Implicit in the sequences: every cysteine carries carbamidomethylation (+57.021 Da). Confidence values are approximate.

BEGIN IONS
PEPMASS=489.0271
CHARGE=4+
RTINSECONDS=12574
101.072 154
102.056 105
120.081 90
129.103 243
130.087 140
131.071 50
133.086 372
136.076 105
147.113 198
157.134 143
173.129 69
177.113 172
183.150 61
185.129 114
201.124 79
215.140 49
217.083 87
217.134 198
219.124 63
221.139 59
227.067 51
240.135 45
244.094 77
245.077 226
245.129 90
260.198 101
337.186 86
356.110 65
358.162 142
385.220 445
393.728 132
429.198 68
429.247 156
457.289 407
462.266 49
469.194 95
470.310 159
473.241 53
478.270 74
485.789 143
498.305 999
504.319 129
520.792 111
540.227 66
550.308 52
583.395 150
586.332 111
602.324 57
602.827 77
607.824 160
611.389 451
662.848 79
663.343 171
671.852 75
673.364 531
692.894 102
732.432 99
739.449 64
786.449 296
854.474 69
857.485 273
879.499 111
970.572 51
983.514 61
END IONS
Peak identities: 147.113 is y1 | 457.289 is y4 | 586.332 is y5 | 673.364 is y6 | 337.186 is y6++ | 786.449 is y7 | 393.728 is y7++ | 857.485 is y8 | 429.247 is y8++ | 970.572 is y9 | 485.789 is y9++ | 550.308 is y10++ | 607.824 is y11++ | 671.852 is y12++ | 385.220 is b3 | 498.305 is b4 | 611.389 is b5 | 739.449 is b6 | 854.474 is b7 | 983.514 is b8 | 129.103 is y1-H2O | 130.087 is y1-NH3 | 662.848 is y12-H2O++ | 663.343 is y12-NH3++ | 470.310 is a4 | 583.395 is a5 | 157.134 is LA-CO internal | 173.129 is LS-CO internal | 185.129 is LA internal | 201.124 is LS internal | 217.083 is SE internal | 227.067 is DE-H2O internal | 244.094 is QD internal | 245.077 is DE internal | 358.162 is DEL internal | 429.198 is DELA internal | 101.072 is immonium Q | 102.056 is immonium E
Rank 1: RVELLQDELALSEPRGK, very strong
Mods: none | Matched intensity: 73% | Bond coverage: 12 of 16 | Species: Homo sapiens | Measured neutral mass: 1952.079 Da

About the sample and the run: Sample from Homo sapiens. Recorded for this sample: material: colorectal tissue, microdissected cells (FFPE); clinical group: adenoma. The proteins were cleaved with trypsin. Note that fragmentation was by HCD.